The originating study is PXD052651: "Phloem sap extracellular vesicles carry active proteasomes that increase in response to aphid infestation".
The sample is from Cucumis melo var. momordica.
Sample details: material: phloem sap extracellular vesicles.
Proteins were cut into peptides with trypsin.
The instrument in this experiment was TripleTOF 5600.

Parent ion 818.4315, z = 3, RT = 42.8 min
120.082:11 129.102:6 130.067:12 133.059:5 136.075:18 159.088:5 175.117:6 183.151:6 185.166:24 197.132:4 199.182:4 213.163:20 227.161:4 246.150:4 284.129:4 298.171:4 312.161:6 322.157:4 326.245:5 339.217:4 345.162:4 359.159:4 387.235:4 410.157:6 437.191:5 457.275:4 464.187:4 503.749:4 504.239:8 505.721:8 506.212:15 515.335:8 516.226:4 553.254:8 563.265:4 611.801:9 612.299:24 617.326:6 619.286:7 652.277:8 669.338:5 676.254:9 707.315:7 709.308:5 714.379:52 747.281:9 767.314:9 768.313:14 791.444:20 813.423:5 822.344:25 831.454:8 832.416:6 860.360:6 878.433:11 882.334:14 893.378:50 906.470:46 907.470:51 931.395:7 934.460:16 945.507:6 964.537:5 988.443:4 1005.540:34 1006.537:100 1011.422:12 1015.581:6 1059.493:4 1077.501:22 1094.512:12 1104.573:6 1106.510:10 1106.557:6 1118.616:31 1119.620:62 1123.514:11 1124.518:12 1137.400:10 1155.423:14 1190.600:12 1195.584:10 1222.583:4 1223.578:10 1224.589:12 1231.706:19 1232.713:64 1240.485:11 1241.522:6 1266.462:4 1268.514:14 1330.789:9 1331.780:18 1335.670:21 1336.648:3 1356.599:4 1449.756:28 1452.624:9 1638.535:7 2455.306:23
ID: DENRHDDKLVLLVDFENIIR - high, 99%
Modifications: none
Mass error: +0.7 ppm
Share of listed intensity explained: 26%
Backbone bonds with an ion: 12 of 19
Neutral mass: 2452.273 Da
Labelled peaks:
- 120.082: F immonium
- 175.117: y1+
- 326.245: int LVL
- 359.159: int DDK
- 505.721: b8++
- 515.335: y4+
- 553.254: b9-H2O++
- 611.801: b10++
- 652.277: b5+
- 767.314: b6+
- 791.444: y6+
- 882.334: b7+
- 906.470: y7+
- 907.470: y7+ isotope
- 1005.540: y8+
- 1118.616: y9+
- 1123.514: b9+
- 1124.518: b9+ isotope
- 1222.583: b10+
- 1231.706: y10+
- 1330.789: y11+
- 1335.670: b11+